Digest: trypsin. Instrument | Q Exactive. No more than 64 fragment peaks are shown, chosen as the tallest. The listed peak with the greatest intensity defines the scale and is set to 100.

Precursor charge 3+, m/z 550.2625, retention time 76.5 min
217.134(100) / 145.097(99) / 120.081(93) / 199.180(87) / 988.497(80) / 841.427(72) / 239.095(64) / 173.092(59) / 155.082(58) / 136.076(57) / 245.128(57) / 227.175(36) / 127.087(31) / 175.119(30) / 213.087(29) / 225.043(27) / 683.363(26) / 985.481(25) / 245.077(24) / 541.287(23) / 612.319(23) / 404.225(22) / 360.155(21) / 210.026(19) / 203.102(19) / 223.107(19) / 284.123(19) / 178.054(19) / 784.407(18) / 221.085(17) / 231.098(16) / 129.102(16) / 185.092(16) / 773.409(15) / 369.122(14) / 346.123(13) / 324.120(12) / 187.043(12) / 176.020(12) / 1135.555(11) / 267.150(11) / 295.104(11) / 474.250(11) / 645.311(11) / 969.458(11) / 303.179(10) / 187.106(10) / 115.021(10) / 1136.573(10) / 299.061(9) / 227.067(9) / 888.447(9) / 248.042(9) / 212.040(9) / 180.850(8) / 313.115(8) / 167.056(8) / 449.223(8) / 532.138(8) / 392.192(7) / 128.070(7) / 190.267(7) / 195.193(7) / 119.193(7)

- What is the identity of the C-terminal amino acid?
  Arginine [R].

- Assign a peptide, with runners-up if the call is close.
  ATEDPFFGTAAHTQR [near certain]

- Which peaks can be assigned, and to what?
  120.08 [imm F], 145.10 [a2], 155.08 [b2-H2O], 173.09 [b2], 175.12 [y1], 284.12 [b3-H2O], 303.18 [y2], 346.12 [TED internal], 360.16 [DPF internal], 404.23 [y3], 541.29 [y4], 612.32 [y5], 683.36 [y6], 784.41 [y7], 841.43 [y8], 988.50 [y9], 1135.56 [y10]

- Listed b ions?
  b2.